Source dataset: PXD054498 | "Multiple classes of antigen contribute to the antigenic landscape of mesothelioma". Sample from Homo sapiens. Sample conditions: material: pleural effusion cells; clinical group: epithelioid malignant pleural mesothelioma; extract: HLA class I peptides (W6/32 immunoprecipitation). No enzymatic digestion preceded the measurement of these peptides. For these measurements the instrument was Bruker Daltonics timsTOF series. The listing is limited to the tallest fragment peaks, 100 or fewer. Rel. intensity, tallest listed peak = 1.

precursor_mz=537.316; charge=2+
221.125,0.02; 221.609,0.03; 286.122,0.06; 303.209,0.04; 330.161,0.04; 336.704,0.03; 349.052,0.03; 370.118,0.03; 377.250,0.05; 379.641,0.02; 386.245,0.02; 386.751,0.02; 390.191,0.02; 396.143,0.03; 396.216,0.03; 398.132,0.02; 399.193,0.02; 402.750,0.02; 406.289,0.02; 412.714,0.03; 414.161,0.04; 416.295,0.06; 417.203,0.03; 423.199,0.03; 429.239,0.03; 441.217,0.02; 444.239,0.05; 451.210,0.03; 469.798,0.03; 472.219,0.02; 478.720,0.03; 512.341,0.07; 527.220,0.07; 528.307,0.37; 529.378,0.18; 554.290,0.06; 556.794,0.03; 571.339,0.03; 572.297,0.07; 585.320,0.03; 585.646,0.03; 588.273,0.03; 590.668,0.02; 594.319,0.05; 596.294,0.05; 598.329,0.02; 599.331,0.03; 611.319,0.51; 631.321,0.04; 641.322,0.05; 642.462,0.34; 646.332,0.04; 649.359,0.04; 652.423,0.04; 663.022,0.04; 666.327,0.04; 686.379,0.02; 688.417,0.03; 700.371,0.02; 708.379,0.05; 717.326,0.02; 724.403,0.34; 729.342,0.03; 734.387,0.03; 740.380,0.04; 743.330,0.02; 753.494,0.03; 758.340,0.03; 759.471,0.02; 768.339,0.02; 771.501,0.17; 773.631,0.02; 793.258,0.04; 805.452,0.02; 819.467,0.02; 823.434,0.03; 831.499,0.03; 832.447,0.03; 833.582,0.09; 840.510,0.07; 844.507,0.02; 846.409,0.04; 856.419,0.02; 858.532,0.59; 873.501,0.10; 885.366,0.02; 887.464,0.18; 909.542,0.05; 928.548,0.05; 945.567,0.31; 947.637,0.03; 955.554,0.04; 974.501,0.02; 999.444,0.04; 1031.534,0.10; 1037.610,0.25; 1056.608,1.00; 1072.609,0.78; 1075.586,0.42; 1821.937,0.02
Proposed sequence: QSSELILKR [0.99]
Mods: none; Theoretical neutral mass: 1072.6241 Da; Bond coverage: 7 of 8
Peak annotations: 303.209 y2, 330.161 internal SEL, 377.250 y6-H2O(2+), 414.161 b4-H2O, 416.295 y3, 528.307 prec-H2O(2+), 529.378 y4, 642.462 y5, 753.494 y6-H2O, 771.501 y6, 858.532 y7, 928.548 y8-NH3, 945.567 y8